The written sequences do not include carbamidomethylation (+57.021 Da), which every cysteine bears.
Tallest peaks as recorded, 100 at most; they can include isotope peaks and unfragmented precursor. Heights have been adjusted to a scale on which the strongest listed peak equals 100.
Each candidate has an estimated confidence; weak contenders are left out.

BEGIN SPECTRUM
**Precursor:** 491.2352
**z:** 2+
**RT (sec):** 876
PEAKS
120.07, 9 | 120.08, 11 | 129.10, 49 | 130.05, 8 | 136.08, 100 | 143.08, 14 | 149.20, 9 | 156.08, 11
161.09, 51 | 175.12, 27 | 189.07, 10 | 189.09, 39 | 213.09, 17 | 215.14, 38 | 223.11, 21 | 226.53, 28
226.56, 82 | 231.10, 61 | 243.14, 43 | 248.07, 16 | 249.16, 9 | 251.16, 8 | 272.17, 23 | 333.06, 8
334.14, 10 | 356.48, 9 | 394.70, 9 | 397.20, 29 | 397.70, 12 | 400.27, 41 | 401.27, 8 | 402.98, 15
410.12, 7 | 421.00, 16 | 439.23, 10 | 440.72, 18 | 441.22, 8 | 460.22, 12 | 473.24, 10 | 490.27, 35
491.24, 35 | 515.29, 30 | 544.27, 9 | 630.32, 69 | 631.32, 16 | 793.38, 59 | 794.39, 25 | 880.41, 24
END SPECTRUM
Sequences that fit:
1) TSYDDKPR, confident
Molecular formula: C41H64N12O16
Precursor mass error: -0.5 ppm
Source protein: Bifunctional UDP-sugar hydrolase/5'-nucleotidase (CBS1_01430, A0ABX5QQ00)
Taxon: Fervidobacterium changbaicum
Termini: one end was not made by the enzyme
Fragment assignments: 136.08 (imm Y); 630.32 (y5); 793.38 (y6); 161.09 (a2); 400.27 (y3); 189.09 (b2); 515.29 (y4); 397.20 (y6++); 175.12 (y1); 794.39 (y6 13C); 880.41 (y7); 272.17 (y2); 440.72 (y7++); 631.32 (y5 13C); 397.70 (y6++ 13C); 334.14 (b3-H2O); 401.27 (y3 13C); 441.22 (y7++ 13C)

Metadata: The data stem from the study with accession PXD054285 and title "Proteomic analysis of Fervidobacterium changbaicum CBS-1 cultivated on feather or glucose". Species sampled: Fervidobacterium changbaicum. Conditions of this sample: strain: CBS-1; genome: CP026721. Protease for the digest: trypsin. Acquisition was done on Orbitrap Exploris 480.